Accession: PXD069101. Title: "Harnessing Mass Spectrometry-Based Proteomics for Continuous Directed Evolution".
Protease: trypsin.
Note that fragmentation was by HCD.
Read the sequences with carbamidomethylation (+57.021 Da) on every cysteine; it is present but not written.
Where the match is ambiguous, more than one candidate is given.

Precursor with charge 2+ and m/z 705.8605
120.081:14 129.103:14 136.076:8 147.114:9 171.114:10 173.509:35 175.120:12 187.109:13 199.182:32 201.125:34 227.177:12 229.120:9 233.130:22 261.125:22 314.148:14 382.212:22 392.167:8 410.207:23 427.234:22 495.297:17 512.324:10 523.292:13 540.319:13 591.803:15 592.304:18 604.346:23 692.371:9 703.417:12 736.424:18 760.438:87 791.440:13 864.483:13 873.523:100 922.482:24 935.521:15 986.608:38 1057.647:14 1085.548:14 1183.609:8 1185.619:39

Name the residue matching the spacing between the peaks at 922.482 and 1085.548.
Observed difference: 163.066. Matching residue: tyrosine (Y). Residue mass: 163.063.

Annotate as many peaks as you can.
147.114: y1 | 692.371: y6 | 791.440: y7 | 922.482: y8 | 1085.548: y9 | 591.803: y10++ | 229.120: b2 | 129.103: y1-H2O | 201.125: a2 | 136.076: imm Y | 592.304: y10++ M+1

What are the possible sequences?
DIPYMVSDVMLK
Confidence: 0.99

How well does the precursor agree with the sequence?
m/z (calc) = 705.8540; error = +9.2 ppm.

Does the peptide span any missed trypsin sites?
No missed sites.

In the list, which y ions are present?
y1, y6, y7, y8, y9 and y10.